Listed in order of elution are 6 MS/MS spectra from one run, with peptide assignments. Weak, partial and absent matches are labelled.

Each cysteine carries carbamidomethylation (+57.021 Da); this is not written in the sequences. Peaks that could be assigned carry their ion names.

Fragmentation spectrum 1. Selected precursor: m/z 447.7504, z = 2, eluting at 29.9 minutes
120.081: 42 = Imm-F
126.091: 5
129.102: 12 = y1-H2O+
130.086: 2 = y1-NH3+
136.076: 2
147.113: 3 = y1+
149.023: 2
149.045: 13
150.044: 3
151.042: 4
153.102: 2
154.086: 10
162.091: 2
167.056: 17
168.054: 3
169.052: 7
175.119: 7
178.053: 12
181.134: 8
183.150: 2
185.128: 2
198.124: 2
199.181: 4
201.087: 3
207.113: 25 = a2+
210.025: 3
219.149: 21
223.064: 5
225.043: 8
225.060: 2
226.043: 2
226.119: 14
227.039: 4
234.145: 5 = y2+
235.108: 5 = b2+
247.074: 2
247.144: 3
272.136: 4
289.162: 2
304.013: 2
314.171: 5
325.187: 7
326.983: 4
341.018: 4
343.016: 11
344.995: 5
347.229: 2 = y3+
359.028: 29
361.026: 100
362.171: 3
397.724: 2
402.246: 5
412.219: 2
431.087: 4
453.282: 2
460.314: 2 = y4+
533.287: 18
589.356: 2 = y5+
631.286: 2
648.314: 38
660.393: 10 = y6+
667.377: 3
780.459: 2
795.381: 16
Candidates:
  SFAELISK [90%]
PTMs: none
Theoretical neutral mass: 893.4858 Da
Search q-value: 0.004
Protein: NACHT, LRR and PYD domains-containing protein 7 (NLRP7, Q8WX94)
Order not fixed by the main ion series: S1-F2

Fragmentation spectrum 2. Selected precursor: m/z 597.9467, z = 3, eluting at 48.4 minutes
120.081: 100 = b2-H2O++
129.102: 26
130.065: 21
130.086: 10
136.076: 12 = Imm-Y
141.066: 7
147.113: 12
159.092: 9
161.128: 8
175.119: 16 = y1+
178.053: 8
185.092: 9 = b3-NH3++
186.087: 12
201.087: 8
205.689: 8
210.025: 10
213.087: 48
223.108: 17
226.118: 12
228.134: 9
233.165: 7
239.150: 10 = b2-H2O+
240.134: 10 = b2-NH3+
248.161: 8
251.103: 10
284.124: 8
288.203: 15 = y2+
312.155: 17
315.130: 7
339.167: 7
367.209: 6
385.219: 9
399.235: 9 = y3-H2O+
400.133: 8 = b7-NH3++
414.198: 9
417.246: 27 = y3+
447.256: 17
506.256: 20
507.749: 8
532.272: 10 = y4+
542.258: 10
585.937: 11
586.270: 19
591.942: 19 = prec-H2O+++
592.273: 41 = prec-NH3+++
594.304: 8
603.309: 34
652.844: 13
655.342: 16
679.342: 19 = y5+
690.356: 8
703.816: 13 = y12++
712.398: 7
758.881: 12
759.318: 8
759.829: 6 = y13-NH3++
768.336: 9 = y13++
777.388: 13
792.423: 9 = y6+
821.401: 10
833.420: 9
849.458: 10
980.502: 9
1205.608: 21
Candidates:
  QKEGYGDALLFDELR, carrying a calcium ion in place of two protons (+37.947 Da) at an undetermined site [90%]
Protein: Inactive protein-arginine deiminase type-6 (PADI6, Q6TGC4)

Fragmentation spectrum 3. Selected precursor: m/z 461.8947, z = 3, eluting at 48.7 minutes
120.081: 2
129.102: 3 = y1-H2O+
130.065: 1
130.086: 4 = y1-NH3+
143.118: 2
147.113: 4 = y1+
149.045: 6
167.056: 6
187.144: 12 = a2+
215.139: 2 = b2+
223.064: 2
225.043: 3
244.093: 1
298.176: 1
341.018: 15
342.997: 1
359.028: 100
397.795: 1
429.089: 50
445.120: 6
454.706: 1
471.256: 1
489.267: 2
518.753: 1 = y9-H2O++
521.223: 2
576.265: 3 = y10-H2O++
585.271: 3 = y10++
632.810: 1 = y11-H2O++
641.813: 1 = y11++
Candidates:
  TIDQLLADESLK + a calcium ion in place of two protons (+37.947 Da) (site open) [40%]

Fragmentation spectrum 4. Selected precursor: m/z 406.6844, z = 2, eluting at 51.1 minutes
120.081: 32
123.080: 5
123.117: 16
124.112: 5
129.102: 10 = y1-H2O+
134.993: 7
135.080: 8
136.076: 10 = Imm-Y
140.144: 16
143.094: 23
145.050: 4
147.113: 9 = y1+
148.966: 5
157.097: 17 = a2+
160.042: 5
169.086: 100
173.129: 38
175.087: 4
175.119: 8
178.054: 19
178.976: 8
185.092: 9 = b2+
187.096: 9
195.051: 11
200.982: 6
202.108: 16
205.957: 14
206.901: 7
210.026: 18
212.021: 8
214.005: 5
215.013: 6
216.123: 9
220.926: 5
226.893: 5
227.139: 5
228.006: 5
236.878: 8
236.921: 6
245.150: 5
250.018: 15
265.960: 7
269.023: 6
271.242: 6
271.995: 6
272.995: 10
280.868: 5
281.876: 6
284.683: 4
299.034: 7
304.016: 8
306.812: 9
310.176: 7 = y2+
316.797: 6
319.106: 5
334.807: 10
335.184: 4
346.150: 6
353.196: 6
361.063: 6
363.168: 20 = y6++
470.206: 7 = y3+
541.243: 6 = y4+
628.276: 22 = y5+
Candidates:
  SPSACYK [95%]
PTMs: only the fixed ones
Theoretical neutral mass: 811.3534 Da
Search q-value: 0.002
Protein: Inactive protein-arginine deiminase type-6 (PADI6, Q6TGC4)
Order not fixed by the main ion series: none

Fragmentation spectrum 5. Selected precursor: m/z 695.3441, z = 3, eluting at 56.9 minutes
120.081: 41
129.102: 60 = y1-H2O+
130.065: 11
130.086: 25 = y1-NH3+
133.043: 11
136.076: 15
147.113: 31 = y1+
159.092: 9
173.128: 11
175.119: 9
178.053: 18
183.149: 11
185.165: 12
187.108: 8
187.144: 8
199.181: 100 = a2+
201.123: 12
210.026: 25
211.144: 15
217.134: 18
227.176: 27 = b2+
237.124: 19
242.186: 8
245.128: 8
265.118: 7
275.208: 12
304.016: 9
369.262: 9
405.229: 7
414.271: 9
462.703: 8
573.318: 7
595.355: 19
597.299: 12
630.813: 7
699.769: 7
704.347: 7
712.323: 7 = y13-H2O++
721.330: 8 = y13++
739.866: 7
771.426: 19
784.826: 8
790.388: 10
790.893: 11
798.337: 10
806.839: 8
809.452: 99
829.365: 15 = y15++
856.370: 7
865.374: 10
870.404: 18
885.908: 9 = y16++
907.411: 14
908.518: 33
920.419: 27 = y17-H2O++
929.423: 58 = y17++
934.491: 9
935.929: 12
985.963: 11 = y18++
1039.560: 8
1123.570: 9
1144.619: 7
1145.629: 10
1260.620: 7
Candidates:
  LISLTDENALSGNEELTVK plus a potassium ion in place of a proton (+37.956 Da), site not determined [40%]

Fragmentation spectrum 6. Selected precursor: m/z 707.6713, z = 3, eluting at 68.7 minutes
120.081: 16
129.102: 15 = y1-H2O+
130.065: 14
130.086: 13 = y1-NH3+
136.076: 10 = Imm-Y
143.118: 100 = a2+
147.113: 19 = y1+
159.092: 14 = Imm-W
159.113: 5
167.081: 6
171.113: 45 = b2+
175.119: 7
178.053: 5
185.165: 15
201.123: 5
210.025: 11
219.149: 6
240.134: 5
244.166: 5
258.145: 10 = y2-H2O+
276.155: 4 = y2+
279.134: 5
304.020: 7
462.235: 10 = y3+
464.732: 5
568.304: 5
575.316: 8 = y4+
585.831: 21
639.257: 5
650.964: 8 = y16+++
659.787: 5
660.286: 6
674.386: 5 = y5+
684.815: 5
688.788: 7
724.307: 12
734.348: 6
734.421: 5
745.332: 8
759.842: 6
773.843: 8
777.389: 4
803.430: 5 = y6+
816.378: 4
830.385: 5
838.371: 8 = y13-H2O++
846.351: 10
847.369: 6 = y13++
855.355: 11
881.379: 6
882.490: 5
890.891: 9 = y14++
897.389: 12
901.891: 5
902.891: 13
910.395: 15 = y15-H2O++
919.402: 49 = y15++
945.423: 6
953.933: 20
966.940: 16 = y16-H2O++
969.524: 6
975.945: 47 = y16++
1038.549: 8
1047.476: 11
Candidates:
  AVIGSTYMLTQDEVLWEK and a potassium ion in place of a proton (+37.956 Da), position not fixed by the fragments [90%]
Protein: Major vault protein (MVP, Q14764)

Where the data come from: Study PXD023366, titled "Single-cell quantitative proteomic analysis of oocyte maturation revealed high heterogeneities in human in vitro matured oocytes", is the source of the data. Species sampled: Homo sapiens. Conditions of this sample: material: oocyte (single cell); time: germinal vesicle stage; treatment: none (immature). Digest: trypsin. How were the spectra acquired? On Q Exactive HF, using HCD.